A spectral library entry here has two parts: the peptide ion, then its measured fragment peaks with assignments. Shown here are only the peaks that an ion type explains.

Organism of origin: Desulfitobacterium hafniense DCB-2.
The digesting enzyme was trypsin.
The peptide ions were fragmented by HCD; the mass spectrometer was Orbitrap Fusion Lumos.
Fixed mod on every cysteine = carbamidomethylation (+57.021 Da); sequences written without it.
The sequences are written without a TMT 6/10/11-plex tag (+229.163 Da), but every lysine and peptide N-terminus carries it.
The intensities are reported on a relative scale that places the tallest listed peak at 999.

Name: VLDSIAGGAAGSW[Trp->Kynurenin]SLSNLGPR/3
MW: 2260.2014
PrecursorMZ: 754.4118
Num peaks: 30
186.088 127 internal AGG
230.171 343 tag ion
255.146 88 y2-NH3
301.245 82 a1
312.168 110 y3-NH3
329.194 146 y3
329.240 183 b1
442.279 97 y4
442.326 205 b2
556.323 98 y5
557.352 378 b3
626.374 235 b4-H2O
643.355 320 y6
644.385 999 b4
729.475 131 a5
739.459 169 b5-H2O
756.440 244 y7
757.469 620 b5
828.507 298 b6
843.472 541 y8
885.527 193 b7
942.550 389 b8
1013.586 188 b9
1016.520 149 y9-NH3
1033.547 248 y9
1120.578 186 y10
1159.589 132 y11-H2O
1177.600 547 y11
1248.638 262 y12
1433.726 68 y15
Est. probability: 90%